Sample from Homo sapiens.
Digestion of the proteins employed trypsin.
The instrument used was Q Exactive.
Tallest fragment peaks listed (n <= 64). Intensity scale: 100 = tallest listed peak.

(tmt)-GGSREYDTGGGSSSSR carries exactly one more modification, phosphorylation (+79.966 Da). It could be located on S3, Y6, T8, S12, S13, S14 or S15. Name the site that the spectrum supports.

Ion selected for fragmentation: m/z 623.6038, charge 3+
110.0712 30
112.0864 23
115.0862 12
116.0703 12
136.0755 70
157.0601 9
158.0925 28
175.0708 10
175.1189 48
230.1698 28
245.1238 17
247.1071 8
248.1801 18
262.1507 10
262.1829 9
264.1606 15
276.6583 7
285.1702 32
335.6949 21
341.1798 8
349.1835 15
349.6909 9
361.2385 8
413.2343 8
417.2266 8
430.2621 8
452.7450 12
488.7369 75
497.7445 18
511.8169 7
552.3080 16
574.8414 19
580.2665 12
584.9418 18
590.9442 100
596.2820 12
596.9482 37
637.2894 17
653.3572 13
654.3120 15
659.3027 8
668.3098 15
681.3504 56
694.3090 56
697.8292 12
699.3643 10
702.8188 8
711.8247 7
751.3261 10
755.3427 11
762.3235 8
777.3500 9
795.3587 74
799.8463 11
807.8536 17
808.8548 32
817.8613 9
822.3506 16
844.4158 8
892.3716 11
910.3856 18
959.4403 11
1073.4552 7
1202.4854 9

The modified site is S3, giving (tmt)-GGS(ph)REYDTGGGSSSSR. Looking at y11 at 1073.4552 and y12 at 1202.4854, the match is with S3, not with Y6. ion(s): y9 at 795.3587, y10 at 910.3856 and y12 at 1202.4854 | fits: S3 | does not fit: T8. The site that agrees with y8 at 694.3090, y9 at 795.3587 and y10 at 910.3856 is S3 and not S12.

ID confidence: 0.99
Annotation: {"112.0864": "imm R-NH3", "136.0755": "imm Y", "157.0601": "internal SS-H2O", "158.0925": "y1-NH3", "175.0708": "internal SS", "175.1189": "y1", "230.1698": "tag ion", "245.1238": "y2-NH3", "262.1507": "y2", "285.1702": "b4-H3PO4^2", "349.1835": "y3", "349.6909": "b5-H3PO4^2", "413.2343": "b3-H3PO4", "488.7369": "b7-H3PO4^2", "580.2665": "y6", "590.9442": "prec-H3PO4^3", "596.2820": "b10-H3PO4^2", "637.2894": "y7", "668.3098": "b12-H3PO4^2", "694.3090": "y8", "711.8247": "b13-H3PO4^2", "755.3427": "b14-H3PO4^2", "777.3500": "y9-H2O", "795.3587": "y9", "892.3716": "y10-H2O", "910.3856": "y10", "1073.4552": "y11", "1202.4854": "y12"}